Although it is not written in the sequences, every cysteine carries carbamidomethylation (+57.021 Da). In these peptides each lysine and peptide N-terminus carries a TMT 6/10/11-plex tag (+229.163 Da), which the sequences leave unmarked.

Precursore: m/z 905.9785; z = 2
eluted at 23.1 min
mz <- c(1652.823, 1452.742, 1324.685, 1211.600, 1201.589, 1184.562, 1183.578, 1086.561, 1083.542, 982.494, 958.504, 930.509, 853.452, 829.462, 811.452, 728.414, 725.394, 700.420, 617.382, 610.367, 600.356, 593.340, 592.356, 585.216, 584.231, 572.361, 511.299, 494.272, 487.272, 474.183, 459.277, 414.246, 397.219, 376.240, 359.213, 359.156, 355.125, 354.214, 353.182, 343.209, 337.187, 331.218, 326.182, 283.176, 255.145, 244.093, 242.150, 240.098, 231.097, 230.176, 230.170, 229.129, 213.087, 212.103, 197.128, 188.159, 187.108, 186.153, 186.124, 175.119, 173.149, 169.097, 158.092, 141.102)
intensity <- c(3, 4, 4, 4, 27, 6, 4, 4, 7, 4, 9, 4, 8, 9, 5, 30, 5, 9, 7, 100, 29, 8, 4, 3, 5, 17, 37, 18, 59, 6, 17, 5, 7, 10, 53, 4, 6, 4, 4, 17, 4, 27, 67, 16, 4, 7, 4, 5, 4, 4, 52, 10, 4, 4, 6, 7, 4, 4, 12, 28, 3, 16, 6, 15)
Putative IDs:
  EQLQTEQDVPAPAR (99%)
Modified residues: only the fixed ones
Monoisotopic mass: 1809.9424 Da
Mass error: +0.0 ppm
Intensity explained: 88%
Backbone bonds with an ion: 12 of 13
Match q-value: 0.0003
Order not fixed by the main ion series: P12-A13
Assignments: int(PA-CO) (141.102) | y(1)-NH3 (158.092) | int(PA) (169.097) | y(1) (175.119) | int(VP) (197.128) | int(TE-H2O) (213.087) | y(2)-NH3 (229.129) | whole tag (230.170) | int(TE) (231.097) | int(QL) (242.150) | int(QD) (244.093) | y(3)-NH3 (326.182) | a(1) (331.218) | int(PAPA) (337.187) | y(3) (343.209) | int(QTE) (359.156) | b(1) (359.213) | y(4)-NH3 (397.219) | y(4) (414.246) | a(2) (459.277) | int(TEQD) (474.183) | b(2) (487.272) | y(5)-NH3 (494.272) | y(5) (511.299) | a(3) (572.361) | y(6)-NH3 (593.340) | b(3) (600.356) | y(6) (610.367) | a(4) (700.420) | y(7) (725.394) | b(4) (728.414) | b(5)-H2O (811.452) | b(5) (829.462) | y(8) (853.452) | a(6) (930.509) | b(6) (958.504) | y(9) (982.494) | y(10) (1083.542) | b(7) (1086.561) | b(8)-H2O (1183.578) | b(8)-NH3 (1184.562) | b(8) (1201.589) | y(11) (1211.600) | y(12) (1324.685) | y(13) (1452.742)

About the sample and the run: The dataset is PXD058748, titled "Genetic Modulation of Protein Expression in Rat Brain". The sample was sourced from Rattus norvegicus. The peptides come from proteins digested with trypsin. Precursors were fragmented using HCD; instrument: Orbitrap Fusion.